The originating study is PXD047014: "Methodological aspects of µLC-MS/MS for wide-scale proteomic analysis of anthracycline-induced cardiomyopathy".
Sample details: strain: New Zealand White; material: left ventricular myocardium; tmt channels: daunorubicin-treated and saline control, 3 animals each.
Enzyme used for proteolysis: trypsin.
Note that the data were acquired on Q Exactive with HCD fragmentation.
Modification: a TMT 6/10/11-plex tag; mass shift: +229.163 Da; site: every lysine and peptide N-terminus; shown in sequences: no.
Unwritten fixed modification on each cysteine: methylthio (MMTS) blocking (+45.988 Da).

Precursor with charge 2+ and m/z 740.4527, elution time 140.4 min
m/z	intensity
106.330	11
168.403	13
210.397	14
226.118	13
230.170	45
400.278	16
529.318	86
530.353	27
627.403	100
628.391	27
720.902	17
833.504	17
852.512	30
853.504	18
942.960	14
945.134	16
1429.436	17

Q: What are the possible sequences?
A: VAEVPQPPGK
Match confidence: 0.99

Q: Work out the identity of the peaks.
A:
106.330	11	none
168.403	13	none
210.397	14	none
226.118	13	int. PQ
230.170	45	tag ion
400.278	16	b2+
529.318	86	b3+
530.353	27	y3+
627.403	100	y4+
628.391	27	b4+
720.902	17	none
833.504	17	none
852.512	30	y6+
853.504	18	b6+
942.960	14	none
945.134	16	none
1429.436	17	none

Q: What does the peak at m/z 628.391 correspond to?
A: The annotation at m/z 628.391 is b4+, which stands for the first 4 residues (VAEV), charge 1+.

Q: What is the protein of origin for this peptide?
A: Titin (Q28733), residues 5059 to 5068; it is shared, with other genes numbering 1.

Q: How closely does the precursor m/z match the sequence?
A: Against the calculated m/z of 740.4504, the error is +3.1 ppm.